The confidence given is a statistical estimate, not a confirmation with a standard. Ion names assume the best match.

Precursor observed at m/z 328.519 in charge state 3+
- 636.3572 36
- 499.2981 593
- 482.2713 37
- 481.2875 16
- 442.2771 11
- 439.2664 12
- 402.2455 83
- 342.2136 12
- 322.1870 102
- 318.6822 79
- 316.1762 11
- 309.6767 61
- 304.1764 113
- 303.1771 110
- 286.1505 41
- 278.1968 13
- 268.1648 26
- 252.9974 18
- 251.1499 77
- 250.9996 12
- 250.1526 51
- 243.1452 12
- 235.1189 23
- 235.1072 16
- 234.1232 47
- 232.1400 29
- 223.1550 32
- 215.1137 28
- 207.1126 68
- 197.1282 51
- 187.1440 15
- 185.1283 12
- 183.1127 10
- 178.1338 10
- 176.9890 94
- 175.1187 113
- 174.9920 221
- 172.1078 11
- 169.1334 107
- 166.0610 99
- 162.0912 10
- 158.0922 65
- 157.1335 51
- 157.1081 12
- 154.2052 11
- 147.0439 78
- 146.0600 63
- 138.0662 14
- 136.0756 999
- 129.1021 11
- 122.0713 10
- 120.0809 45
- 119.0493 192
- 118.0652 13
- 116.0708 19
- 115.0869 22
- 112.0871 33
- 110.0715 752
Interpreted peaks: 175.1187 [y1], 232.1400 [y2], 303.1771 [y3], 402.2455 [y4], 499.2981 [y5], 250.1526 [y5²⁺], 636.3572 [y6], 318.6822 [y6²⁺], 235.1072 [b2], 157.1081 [y1-H2O], 158.0922 [y1-NH3], 215.1137 [y2-NH3], 286.1505 [y3-NH3], 482.2713 [y5-NH3], 234.1232 [b4-H2O²⁺], 207.1126 [a2], 157.1335 [internal-AI-CO], 169.1334 [internal-PV-CO], 185.1283 [internal-AI], 197.1282 [internal-PV], 223.1550 [internal-IH-CO], 235.1189 [internal-HP], 251.1499 [internal-IH], 268.1648 [internal-PVA], 322.1870 [internal-AIH], 110.0715 [H immonium], 112.0871 [R-NH3 immonium], 136.0756 [Y immonium]
Best match: YAIHPVAGR
Match confidence: 99%
PTMs: none | Monoisotopic mass: 982.5348 Da | Share of listed intensity explained: 75% | Order not shown by the fragments: Y1-A2

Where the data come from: Sample origin: Synechococcus elongatus PCC 7942 = FACHB-805. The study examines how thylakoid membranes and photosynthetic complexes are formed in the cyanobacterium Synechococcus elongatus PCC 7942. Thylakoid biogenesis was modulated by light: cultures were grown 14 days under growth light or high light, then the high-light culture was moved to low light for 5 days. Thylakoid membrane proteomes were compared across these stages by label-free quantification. Conditions of this sample: strain: PCC 7942; material: isolated thylakoid membranes; genotype: wild type; medium: BG11; treatment: growth light (40 µmol photons m-2 s-1); time: 14 days. The protein sample was treated with trypsin for digestion. Spectra from Q Exactive.